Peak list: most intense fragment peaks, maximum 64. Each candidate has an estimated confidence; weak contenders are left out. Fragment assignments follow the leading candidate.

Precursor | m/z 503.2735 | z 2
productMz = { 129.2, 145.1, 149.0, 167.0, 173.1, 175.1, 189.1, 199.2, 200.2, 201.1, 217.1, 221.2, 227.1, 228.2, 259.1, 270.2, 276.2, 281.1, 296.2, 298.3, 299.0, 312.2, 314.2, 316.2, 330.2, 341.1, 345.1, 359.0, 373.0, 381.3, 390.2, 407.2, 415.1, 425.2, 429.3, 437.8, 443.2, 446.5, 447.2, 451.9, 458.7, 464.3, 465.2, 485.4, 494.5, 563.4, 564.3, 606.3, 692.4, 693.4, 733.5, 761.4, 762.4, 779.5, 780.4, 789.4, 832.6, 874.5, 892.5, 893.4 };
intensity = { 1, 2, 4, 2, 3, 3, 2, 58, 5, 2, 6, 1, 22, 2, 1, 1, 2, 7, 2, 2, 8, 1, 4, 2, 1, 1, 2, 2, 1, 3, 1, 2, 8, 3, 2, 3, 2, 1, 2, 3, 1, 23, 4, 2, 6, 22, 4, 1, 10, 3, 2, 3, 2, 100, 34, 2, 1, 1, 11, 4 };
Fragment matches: 779.5 -> y7 | 199.2 -> a2 | 780.4 -> y7 13C | 464.3 -> y4 | 563.4 -> y5 | 227.1 -> b2 | 892.5 -> y8 | 692.4 -> y6 | 564.3 -> y5 13C | 465.2 -> y4 13C | 314.2 -> b3 | 893.4 -> y8 13C | 693.4 -> y6 13C | 175.1 -> y1 | 761.4 -> y7-H2O | 425.2 -> b4-H2O | 407.2 -> y3
Interpretation: LLSEVGMTR
Confidence: high, 99%
Modifications: none
Elemental formula: C42H76N12O14S
Error: -0.0 ppm
Share of listed intensity explained: 74%
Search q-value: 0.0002
From protein: Phospho-2-dehydro-3-deoxyheptonate aldolase (Ccel_2071, B8I3Y3)
Observed mass: 1004.532 Da

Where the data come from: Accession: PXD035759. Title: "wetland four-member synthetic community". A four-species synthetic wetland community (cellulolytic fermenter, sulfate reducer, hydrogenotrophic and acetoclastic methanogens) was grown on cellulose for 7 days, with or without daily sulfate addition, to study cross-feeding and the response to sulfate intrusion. Recorded for this sample: organism: Ruminiclostridium cellulolyticum + Desulfovibrio vulgaris + Methanospirillum hungatei + Methanosaeta concilii; strain: H10 + Hildenborough + JF-1 + GP6; material: cells (quad-culture cell pellet); medium: modified VM medium with 10 g/L cellulose. Enzymatic digestion was performed using trypsin. How were the spectra acquired? On LTQ Orbitrap Elite, using HCD. MS2 resolution: low (0.5 m/z tolerance).